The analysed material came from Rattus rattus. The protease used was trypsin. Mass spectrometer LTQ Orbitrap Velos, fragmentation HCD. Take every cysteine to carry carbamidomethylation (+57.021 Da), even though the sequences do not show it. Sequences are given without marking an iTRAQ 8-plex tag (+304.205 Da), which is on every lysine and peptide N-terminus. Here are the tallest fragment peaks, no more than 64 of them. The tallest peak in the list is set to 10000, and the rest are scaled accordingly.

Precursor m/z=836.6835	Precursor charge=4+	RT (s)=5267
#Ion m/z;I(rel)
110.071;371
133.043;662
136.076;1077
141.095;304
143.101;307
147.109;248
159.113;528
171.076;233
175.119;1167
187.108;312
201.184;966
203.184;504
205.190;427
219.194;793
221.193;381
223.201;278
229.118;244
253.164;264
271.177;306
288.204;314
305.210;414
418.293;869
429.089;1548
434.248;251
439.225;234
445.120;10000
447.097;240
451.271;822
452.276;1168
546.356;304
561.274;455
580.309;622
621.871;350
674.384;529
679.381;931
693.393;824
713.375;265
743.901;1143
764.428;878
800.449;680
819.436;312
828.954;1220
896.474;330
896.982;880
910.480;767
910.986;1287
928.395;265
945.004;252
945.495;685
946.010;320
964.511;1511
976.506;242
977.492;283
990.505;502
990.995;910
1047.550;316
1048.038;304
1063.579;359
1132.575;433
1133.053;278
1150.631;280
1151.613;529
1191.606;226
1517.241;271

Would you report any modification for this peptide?
Modifications to report: none.

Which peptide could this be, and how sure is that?
FSSSPKDELGYCLTSVEAAIEYIR
Est. probability: 99%
Runners-up: none

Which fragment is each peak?
133.04 [imm(C(cam))] | 136.08 [imm(Y)] | 175.12 [y1] | 271.18 [y2-NH3] | 288.20 [y2] | 305.21 [tag ion] | 434.25 [y3-NH3] | 451.27 [y3] | 452.28 [b1] | 580.31 [y4] | 621.87 [b6^2] | 679.38 [b7^2] | 693.39 [y5] | 713.38 [b4] | 743.90 [b8^2] | 764.43 [y6] | 800.45 [b9^2] | 828.95 [b10^2] | 910.48 [b11^2] | 910.99 [b11^2+i] | 964.51 [y8] | 990.51 [b12^2] | 991.00 [b12^2+i] | 1063.58 [y9]

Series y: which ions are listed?
y1, y2, y3, y4, y5, y6, y8 and y9.

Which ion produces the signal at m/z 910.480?
The ion b11^2 accounts for m/z 910.480: the first 11 residues (FSSSPKDELGY), charge 2+.

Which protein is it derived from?
Ankyrin repeat domain 27 (Ankrd27, A0A8I5ZNY3, Rattus norvegicus), residues 494 to 517 (not unique: other genes encoding it, 1).